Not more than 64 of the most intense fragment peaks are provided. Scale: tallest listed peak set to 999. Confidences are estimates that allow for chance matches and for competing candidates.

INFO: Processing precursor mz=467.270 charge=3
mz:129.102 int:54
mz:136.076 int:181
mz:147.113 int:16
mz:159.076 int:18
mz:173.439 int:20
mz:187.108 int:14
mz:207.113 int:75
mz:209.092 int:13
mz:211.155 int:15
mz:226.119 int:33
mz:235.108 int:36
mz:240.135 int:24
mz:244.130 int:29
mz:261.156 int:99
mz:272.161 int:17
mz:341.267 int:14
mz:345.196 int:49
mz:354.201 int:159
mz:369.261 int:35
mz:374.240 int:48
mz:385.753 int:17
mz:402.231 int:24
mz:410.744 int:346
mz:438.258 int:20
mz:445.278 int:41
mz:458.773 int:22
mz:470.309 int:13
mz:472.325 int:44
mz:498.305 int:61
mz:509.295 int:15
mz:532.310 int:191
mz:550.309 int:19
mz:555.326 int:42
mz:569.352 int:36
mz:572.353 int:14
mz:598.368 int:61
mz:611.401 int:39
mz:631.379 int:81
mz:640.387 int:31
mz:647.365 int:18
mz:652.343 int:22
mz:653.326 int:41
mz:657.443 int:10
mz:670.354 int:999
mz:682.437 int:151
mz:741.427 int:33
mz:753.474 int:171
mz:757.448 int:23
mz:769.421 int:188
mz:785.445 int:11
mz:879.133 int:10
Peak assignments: 147.11: y1, 261.16: y2, 374.24: y3, 445.28: y4, 532.31: y5, 631.38: y6, 369.26: b3, 498.31: b4, 555.33: b5, 670.35: b6, 769.42: b7, 129.10: y1-H2O, 244.13: y2-NH3, 652.34: b6-H2O, 653.33: b6-NH3, 341.27: a3, 470.31: a4, 741.43: a7, 159.08: SA internal, 187.11: VS internal, 272.16: SAL internal
Candidates, best first:
1. RVIEGDVVSALNK	99%
Mods: none; Calculated monoisotopic mass: 1398.7831 Da; Intensity explained: 55%; Residues the ladder does not order: R1-I3

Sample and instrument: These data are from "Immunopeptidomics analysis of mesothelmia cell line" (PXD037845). Sample species: Homo sapiens. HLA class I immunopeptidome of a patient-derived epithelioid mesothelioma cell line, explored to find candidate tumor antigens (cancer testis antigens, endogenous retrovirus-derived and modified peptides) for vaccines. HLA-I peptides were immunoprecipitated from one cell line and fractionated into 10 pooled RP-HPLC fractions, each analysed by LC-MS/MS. Peptides analyzed as is, no protease digest. Instrument used: Orbitrap Fusion.